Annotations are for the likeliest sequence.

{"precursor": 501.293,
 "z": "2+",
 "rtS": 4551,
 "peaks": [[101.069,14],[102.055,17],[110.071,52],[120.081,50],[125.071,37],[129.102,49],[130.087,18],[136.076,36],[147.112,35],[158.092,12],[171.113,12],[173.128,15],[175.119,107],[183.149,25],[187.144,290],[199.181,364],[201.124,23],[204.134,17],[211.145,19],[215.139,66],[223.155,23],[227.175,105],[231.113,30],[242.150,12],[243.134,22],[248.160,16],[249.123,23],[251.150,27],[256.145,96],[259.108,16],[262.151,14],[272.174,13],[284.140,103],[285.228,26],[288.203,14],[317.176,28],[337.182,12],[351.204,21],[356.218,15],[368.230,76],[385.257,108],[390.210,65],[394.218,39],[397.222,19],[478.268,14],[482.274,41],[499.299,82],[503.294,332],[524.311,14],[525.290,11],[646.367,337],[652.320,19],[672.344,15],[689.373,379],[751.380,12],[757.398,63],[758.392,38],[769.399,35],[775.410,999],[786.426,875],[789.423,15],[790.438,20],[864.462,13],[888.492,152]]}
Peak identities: 175.119 -> y1, 288.203 -> y2, 385.257 -> y3, 499.299 -> y4, 646.367 -> y5, 775.410 -> y6, 888.492 -> y7, 227.175 -> b2, 356.218 -> b3, 158.092 -> y1-NH3, 368.230 -> y3-NH3, 482.274 -> y4-NH3, 757.398 -> y6-H2O, 199.181 -> a2, 183.149 -> PI-CO internal, 211.145 -> PI internal, 243.134 -> IE internal, 102.055 -> immonium E, 120.081 -> immonium F
Peptide candidates:
1. LIEFNPIR, 0.99
Formula: C47H76N12O12
Calculated monoisotopic mass: 1000.5706 Da
Share of listed intensity explained: 46%
Backbone bonds with an ion: 7 of 7
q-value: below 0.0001
Protein: Galactokinase (g.30255, A0A1B6EMD6)
Protein positions: 235-242
Measured neutral mass: 1000.571 Da
Residues the ladder does not order: none
Likely interfering peptide: TLPWLQSR (2+, m/z 500.78): 215.139 -> b2, 262.151 -> y2, 390.210 -> y3, 503.294 -> y4, 689.373 -> y5, 786.426 -> y6

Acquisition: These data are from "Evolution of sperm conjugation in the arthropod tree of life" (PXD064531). Recorded for this sample: organism: Cuerna striata; material: spermatostyles (pooled from several males); extract: SDS-PAGE gel slice, in-gel tryptic digest; fraction: gel slice 2. The sample was digested using trypsin. Measured on Orbitrap Fusion Lumos.